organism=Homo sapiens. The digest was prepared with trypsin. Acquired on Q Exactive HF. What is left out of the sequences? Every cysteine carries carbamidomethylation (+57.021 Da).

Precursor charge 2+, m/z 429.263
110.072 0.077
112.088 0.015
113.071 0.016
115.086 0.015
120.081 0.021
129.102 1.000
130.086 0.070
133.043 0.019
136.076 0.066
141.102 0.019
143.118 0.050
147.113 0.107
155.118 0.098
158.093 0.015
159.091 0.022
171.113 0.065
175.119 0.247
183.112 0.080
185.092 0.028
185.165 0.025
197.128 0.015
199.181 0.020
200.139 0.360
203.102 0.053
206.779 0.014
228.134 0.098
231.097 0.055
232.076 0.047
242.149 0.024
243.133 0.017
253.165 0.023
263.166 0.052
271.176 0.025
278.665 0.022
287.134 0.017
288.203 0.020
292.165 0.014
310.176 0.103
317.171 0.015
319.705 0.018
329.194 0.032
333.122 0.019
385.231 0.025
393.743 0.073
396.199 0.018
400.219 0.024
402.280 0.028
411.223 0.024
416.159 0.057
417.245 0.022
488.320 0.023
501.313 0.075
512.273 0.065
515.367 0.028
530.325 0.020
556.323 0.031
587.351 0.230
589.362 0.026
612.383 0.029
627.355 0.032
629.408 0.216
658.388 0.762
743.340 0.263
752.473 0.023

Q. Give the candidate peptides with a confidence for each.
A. AKAGLLER
Confidence: confident

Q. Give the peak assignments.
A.
- 112.088: immonium R-NH3
- 158.093: y(1)-NH3
- 175.119: y(1)
- 183.112: b(2)-NH3
- 200.139: b(2)
- 242.149: internal AGL
- 253.165: b(3)-H2O
- 271.176: b(3)
- 287.134: y(2)-NH3
- 385.231: y(7)-NH3²⁺
- 393.743: y(7)²⁺
- 400.219: y(3)-NH3
- 417.245: y(3)
- 530.325: y(4)
- 587.351: y(5)
- 658.388: y(6)

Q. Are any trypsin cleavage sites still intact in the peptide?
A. 1 in total, after K2.